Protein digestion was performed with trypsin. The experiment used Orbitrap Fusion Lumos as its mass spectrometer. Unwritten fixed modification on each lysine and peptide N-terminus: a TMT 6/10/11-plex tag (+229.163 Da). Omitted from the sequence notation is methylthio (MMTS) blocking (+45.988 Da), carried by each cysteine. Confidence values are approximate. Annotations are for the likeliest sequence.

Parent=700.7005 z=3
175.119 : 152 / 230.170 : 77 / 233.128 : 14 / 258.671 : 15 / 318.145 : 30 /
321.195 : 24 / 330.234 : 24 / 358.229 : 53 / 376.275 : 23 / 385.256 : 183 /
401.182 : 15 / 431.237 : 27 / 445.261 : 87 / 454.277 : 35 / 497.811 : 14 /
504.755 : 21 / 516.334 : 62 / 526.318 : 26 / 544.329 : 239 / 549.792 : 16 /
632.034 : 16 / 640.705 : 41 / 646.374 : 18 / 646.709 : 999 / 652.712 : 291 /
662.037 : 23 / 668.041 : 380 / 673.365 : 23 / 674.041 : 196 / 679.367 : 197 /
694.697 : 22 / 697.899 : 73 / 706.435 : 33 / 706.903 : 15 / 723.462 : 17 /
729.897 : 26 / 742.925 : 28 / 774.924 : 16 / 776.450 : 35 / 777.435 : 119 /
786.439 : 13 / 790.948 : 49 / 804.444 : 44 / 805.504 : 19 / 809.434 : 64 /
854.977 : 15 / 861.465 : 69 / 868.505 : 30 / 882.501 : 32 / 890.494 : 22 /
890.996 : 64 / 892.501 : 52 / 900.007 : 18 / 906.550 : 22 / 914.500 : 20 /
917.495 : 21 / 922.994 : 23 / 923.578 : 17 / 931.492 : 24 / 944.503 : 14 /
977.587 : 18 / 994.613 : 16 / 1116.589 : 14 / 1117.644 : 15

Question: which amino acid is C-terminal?
That is arginine (R).

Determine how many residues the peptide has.
Peptide length = 16 residues.

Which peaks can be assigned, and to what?
y1 = 175.12, y3 = 385.26, b1 = 358.23, b2 = 445.26, b3 = 544.33, b5 = 804.44, b6 = 861.47, b12(2+) = 774.92, y4-H3PO4 = 454.28, y6-H3PO4 = 723.46, y8-H3PO4 = 923.58, y9-H3PO4 = 994.61, y9-H3PO4(2+) = 497.81, y13-H3PO4(2+) = 729.90, b3-H2O = 526.32, b5-H2O = 786.44, b7-CH4SO = 944.50, b9-CH4SO = 1116.59, b13-H3PO4(2+) = 809.43, b15-H3PO4(2+) = 914.50, a1 = 330.23, a3 = 516.33, a5 = 776.45, precursor-H3PO4(3+) = 668.04, precursor-CH4SO(3+) = 679.37, precursor-H2O(3+) = 694.70, int PYG = 318.15, intact tag = 230.17

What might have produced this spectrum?
QSVPYGM(ox)ATVIRS(ph)PLR
Reliability: confident

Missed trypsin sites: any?
After R12; 1 in total.